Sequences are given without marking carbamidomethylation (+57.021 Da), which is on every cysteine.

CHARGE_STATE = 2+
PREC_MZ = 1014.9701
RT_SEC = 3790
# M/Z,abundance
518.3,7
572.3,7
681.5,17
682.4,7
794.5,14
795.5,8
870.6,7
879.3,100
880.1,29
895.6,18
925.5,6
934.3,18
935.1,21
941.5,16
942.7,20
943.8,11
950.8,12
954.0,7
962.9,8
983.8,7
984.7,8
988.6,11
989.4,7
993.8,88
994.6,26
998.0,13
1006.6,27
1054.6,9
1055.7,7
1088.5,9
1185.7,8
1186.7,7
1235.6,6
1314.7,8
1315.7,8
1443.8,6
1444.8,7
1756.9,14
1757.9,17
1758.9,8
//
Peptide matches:
#1 [Carbamyl]-TQPTDEEMLFIYSHFK - probable, 85%
#2 anything else - outside chance, 15%
PTMs: carbamylation on the N-terminus
Monoisotopic mass: 2027.9299 Da
Intensity explained: 42%
Backbone bonds with an ion: 9 of 15
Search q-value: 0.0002
Protein match: Acyl-CoA-binding protein (Dbi, P31786)
Species: Mus musculus
Peak assignments: 518.3 (y4), 681.5 (y5), 682.4 (y5 13C), 794.5 (y6), 795.5 (y6 13C), 879.3 (y14²⁺), 941.5 (y7), 1054.6 (y8), 1055.7 (y8 13C), 1088.5 (b9), 1185.7 (y9), 1186.7 (y9 13C), 1235.6 (b10), 1314.7 (y10), 1443.8 (y11), 1444.8 (y11 13C), 1756.9 (y14), 1757.9 (y14 13C)

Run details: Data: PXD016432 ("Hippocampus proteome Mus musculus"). The sample was taken from Mus musculus. The digest was prepared with trypsin. Acquisition: CID on Orbitrap Fusion ETD. MS2 resolution: low (0.5 m/z tolerance).